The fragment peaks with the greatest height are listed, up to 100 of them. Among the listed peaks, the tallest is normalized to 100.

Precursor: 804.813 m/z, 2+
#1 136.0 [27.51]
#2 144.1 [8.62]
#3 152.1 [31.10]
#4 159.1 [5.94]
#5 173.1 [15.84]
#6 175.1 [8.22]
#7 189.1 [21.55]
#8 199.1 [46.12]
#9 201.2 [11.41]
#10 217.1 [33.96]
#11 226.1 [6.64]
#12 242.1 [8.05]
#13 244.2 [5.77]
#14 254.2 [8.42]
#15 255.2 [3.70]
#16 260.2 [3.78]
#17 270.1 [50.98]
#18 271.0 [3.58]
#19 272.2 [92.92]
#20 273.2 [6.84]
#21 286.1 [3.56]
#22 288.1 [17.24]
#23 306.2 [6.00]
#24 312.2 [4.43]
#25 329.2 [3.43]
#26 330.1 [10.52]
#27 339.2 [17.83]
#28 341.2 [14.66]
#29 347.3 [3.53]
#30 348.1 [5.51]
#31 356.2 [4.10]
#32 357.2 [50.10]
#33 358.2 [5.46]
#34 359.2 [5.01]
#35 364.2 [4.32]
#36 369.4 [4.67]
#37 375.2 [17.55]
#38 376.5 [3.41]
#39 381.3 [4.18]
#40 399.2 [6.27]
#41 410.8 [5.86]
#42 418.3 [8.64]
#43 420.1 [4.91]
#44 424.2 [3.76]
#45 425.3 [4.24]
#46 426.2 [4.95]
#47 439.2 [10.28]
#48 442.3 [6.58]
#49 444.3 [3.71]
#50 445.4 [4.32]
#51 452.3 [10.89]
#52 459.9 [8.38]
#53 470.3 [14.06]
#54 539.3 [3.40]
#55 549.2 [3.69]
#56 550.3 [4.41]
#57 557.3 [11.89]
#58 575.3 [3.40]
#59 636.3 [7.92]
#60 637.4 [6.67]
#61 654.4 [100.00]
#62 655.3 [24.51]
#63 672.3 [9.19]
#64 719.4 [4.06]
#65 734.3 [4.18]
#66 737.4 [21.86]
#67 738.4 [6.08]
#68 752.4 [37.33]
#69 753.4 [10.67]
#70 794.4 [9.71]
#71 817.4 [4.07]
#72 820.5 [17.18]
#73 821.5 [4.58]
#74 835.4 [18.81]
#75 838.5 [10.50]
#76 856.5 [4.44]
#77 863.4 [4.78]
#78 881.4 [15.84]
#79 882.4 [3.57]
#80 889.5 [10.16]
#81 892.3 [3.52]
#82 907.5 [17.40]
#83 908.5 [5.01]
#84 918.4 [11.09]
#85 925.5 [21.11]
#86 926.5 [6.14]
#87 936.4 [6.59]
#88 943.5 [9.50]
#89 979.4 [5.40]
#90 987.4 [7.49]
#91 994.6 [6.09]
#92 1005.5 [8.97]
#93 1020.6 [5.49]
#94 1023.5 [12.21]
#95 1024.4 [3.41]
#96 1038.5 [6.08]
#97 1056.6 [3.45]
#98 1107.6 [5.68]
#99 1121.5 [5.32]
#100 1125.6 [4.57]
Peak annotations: y(1) +R = 175.1 | y(2) +P = 272.2 | y(3) +S[Phospho] = 439.2 | y(5) +SE = 655.3 | y(6) +P = 752.4 | y(9) +STT[Phospho] = 1121.5 | b(2) +DT = 217.1 | b(3) +A = 288.1 | b(4) +S = 375.2 | b(6) +LS = 575.3 | y(2)-H2O = 254.2 | y(3)-H3PO4 = 341.2 | y(4)-H2O = 550.3 | y(6)-H3PO4 = 654.4 | y(6)-H2O = 734.3 | y(7)-H3PO4 = 835.4 | y(7)-H3PO4²⁺ = 418.3 | b(2)-H2O = 199.1 | b(3)-H2O = 270.1 | b(4)-H2O = 357.2 | b(9)-H3PO4 = 856.5 | b(10)-H3PO4 = 943.5 | a(2) = 189.1 | a(3) = 260.2 | y(4)-H3PO4 or b(5)-H2O = 470.3 | b(6)-H2O or y(5)-H3PO4 = 557.3 | y(9)-H3PO4 or b(10)-H2O = 1023.5 | y(6) M+1 = 753.4
Sequence: DTASLSTT[Phospho]PSES[Phospho]PR (0.75) / DTASLS[Phospho]TTPSES[Phospho]PR (0.15)
The site of the modification is ambiguous.

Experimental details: The sample material stems from Mus musculus. The mass spectrometer used for acquisition was Orbitrap Fusion Lumos. Fragments were measured at unit resolution, so match them within 0.5 m/z.